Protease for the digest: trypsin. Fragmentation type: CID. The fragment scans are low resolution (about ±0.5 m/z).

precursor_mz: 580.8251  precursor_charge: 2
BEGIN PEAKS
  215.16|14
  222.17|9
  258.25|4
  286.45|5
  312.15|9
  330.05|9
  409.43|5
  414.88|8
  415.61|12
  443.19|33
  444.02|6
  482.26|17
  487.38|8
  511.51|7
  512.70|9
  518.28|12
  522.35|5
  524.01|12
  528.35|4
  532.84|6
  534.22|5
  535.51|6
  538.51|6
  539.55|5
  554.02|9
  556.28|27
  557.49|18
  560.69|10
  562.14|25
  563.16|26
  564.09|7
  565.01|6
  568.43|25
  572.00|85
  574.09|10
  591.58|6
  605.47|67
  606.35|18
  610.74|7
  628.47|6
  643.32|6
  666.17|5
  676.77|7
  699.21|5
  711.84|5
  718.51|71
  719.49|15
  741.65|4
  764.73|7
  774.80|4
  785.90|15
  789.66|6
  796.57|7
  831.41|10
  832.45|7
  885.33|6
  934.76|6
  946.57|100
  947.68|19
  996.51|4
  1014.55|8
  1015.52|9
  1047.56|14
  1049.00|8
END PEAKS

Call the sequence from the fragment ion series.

With m/z 580.8251 and charge 2+, the precursor has a neutral mass of 1159.636 Da.

From a start of water plus a proton (19.018), the y ions read from the C-terminal end:
y? 518.28: +499.26 = an unread stretch
y? 605.47: +87.19 = S
y? 718.51: +113.04 = L/I
y? 831.41: +112.90 = L/I
y? 946.57: +115.16 = D
y? 1047.56: +100.99 = T
What is left from the last y ion to MH+: 113.08 = L/I

Beginning at a proton (1.007), read the b ions from the N-terminus:
b2 215.16: +214.15 = a gap that could be D + V, or L/I + T
b3 330.05: +114.89 = D
b4 443.19: +113.14 = L/I
b5 556.28: +113.09 = L/I
b6 643.32: +87.04 = S
b8 885.33: +242.01 = a gap that could be E + L/I, or K/Q + N
b9 1014.55: +129.22 = E
How far from the last b ion to MH+ minus water? 128.08 = K/Q

So far the sequence reads LTDLLS[242.01]E(K/Q), with masses in place of the unread parts. L is written for L/I.

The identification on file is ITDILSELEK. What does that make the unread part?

242.01 Da is EL, whose residues add up to 242.127.
The peptide's calculated mass is 1159.634 Da.

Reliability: high, 99%
Fragment assignments:
* 518.28 = y4
* 605.47 = y5
* 718.51 = y6
* 831.41 = y7
* 946.57 = y8
* 1047.56 = y9
* 215.16 = b2
* 330.05 = b3
* 443.19 = b4
* 556.28 = b5
* 643.32 = b6
* 885.33 = b8
* 1014.55 = b9
* 258.25 = y2-H2O
* 312.15 = b3-H2O
* 996.51 = b9-H2O
* 528.35 = a5
* 572.00 = p-H2O++
* 444.02 = b4 M+1
* 606.35 = y5 M+1
* 719.49 = y6 M+1
* 832.45 = y7 M+1
* 947.68 = y8 M+1